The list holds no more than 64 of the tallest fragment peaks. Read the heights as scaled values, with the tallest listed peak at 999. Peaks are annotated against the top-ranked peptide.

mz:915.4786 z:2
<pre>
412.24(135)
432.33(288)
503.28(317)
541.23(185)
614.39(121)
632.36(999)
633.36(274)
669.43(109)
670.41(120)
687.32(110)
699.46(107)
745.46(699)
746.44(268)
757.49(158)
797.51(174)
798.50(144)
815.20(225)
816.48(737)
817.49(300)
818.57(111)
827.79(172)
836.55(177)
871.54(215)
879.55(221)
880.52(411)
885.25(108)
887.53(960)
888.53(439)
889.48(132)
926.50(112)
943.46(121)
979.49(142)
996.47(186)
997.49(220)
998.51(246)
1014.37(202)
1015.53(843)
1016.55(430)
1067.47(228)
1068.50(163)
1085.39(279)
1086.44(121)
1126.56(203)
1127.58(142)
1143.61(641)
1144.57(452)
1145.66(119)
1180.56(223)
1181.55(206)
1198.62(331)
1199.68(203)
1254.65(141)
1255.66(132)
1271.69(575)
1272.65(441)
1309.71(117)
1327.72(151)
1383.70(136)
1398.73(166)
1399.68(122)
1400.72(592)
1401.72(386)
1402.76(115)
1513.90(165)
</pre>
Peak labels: 432.33 y(3), 503.28 y(4), 632.36 y(5), 745.46 y(6), 816.48 y(7), 887.53 y(8), 1015.53 y(9), 1143.61 y(10), 1271.69 y(11), 1400.72 y(12), 1513.90 y(13), 757.49 y(13)++, 836.55 y(15)++, 687.32 b(7), 943.46 b(9), 1014.37 b(10), 1085.39 b(11), 1198.62 b(12), 1327.72 b(13), 1398.73 b(14), 614.39 y(5)-H2O, 998.51 y(9)-NH3, 1126.56 y(10)-NH3, 1254.65 y(11)-NH3, 1383.70 y(12)-NH3, 412.24 b(5)-H2O, 541.23 b(6)-H2O, 670.41 b(7)-NH3, 926.50 b(9)-NH3, 996.47 b(10)-H2O, 997.49 b(10)-NH3, 1067.47 b(11)-H2O, 1180.56 b(12)-H2O, 1309.71 b(13)-H2O, 633.36 y(5) M+1, 746.44 y(6) M+1, 817.49 y(7) M+1, 888.53 y(8) M+1, 1016.55 y(9) M+1, 1086.44 b(11) M+1, 1127.58 y(10)-NH3 M+1, 1144.57 y(10) M+1, 1199.68 b(12) M+1, 1255.66 y(11)-NH3 M+1, 1272.65 y(11) M+1, 1399.68 b(14) M+1, 1401.72 y(12) M+1
Best candidate: SAGTLEQQQAAIEAWVK (prob. 90%)
Mods: none
Formula: C80H128N22O27
Precursor error: +5.9 ppm
Intensity explained: 84%
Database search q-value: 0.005
Protein's organism: Pseudomonas putida
Residues whose order the peaks leave open: S1-A2, G3-T4, W15-K17

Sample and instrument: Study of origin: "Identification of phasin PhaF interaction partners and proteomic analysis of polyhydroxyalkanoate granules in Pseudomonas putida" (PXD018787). The sample material stems from Pseudomonas putida KT2440. Recorded for this sample: strain: KT2440; material: PHA granules; medium: M63 nitrogen-limited minimal medium with 15 mM sodium octanoate; time: 24 hours; extract: sucrose gradient granule isolation. Digestion protease: trypsin. Data were collected with CID fragmentation on LTQ Orbitrap Velos. Fragment masses are of low resolution, good to about 0.5 m/z.